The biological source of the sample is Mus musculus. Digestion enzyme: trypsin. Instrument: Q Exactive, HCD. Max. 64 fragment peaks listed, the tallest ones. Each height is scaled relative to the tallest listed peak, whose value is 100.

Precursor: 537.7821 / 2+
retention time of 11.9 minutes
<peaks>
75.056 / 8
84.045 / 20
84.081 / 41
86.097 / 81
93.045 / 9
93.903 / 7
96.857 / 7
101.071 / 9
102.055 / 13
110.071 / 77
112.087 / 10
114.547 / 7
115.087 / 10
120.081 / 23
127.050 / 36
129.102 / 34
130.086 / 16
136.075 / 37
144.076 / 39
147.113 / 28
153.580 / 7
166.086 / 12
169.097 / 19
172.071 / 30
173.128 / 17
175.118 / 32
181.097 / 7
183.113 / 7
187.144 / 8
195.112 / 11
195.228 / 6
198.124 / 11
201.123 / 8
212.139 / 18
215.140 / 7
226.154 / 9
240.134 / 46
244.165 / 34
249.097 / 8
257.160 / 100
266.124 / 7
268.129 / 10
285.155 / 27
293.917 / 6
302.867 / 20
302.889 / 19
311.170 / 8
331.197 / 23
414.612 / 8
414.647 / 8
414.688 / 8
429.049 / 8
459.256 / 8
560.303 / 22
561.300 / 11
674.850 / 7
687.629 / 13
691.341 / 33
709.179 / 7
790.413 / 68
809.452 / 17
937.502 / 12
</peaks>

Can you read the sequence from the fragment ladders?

The precursor's neutral mass is 1073.550 Da, given m/z 537.7821 and charge 2+.

y ladder, read from the C-terminal end, beginning with water plus a proton (19.018):
y1 147.113: +128.095 = K
y2 244.165: +97.052 = P
y3 331.197: +87.032 = S
y4 459.256: +128.059 = Q
y5 560.303: +101.047 = T
y6 691.341: +131.038 = M
y7 790.413: +99.072 = V
From: last y ion; to: whole peptide (MH+); difference: 284.14 = possibly F + H, or Q + R

Stepping through the b ions from the N-terminus, beginning from a proton (1.007):
b2 172.071: +171.064 = possibly G + N
b3 285.155: +113.084 = L/I

Sequence with mass gaps: [171.064]LVMTQSPK. L is written for L/I.

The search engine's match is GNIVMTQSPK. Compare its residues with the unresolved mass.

The gap of 171.064 is GN, calculated 171.064.
Whole peptide: calculated 1073.554 Da, measured 1073.550.

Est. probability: 99%
Identified fragments: 147.113 -> y1, 244.165 -> y2, 331.197 -> y3, 459.256 -> y4, 560.303 -> y5, 691.341 -> y6, 790.413 -> y7, 172.071 -> b2, 285.155 -> b3, 129.102 -> y1-H2O, 130.086 -> y1-NH3, 226.154 -> y2-H2O, 268.129 -> b3-NH3, 144.076 -> a2, 257.160 -> a3, 84.045 -> Q-NH3 immonium, 84.081 -> K-NH3 immonium, 86.097 -> L/I immonium, 101.071 -> Q immonium